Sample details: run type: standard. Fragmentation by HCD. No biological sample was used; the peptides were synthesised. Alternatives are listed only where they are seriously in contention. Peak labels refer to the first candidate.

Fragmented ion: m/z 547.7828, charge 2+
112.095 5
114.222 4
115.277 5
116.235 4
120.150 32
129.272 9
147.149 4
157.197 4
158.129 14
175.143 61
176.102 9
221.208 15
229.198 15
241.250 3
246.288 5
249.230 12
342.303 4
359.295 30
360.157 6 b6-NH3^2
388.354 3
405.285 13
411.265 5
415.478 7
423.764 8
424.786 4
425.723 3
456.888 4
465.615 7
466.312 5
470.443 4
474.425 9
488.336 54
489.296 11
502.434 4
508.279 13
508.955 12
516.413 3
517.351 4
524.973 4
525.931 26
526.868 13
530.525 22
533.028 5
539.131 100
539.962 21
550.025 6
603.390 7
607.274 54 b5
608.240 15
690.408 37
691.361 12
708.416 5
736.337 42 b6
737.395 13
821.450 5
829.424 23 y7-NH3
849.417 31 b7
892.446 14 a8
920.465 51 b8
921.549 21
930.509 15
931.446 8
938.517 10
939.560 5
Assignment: FTRSDELAR, medium, 80%
Precursor neutral mass: 1093.551 Da